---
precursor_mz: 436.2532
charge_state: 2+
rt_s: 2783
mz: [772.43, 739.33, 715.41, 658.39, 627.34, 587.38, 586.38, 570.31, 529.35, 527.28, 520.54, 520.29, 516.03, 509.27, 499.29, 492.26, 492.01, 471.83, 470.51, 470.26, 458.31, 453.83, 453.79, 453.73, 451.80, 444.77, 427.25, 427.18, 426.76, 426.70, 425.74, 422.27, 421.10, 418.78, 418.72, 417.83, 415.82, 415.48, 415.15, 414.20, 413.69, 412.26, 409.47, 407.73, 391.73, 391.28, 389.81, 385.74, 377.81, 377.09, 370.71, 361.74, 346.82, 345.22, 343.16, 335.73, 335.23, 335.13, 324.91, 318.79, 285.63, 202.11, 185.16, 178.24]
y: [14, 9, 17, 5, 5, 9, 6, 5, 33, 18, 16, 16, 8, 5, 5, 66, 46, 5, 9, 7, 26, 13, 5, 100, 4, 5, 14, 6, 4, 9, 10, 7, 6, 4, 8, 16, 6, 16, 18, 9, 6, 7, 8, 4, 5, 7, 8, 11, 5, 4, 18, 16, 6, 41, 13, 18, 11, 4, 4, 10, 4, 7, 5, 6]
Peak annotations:
- 345.22: y3 +GRL
- 458.31: y4 +L
- 529.35: y5 +A
- 658.39: y6 +E
- 715.41: y7 +G
- 772.43: y8 +G
- 343.16: b4
- 414.20: b5 +A
- 527.28: b6 +L
- 370.71: b8^2 +GR
- 509.27: b6-18
- 499.29: a6
Candidates, best first:
* VGGEALGRL, near certain
Monoisotopic mass: 870.4923 Da; Precursor mass error: -0.5 ppm; Matched intensity: 25%; Backbone bonds with an ion: 7 of 8; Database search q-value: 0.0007; Observed mass: 870.492 Da

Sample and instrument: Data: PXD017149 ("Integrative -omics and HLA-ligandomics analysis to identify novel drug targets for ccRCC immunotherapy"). The biological source of the sample is Homo sapiens. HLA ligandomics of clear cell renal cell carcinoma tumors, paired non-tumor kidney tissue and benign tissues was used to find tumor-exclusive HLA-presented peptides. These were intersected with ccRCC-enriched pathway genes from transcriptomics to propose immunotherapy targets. Conditions of this sample: material: kidney tumor tissue; clinical group: clear cell renal cell carcinoma. The spectra come from peptides that were not subjected to protease digestion. Run on LTQ Orbitrap, fragmented with CID.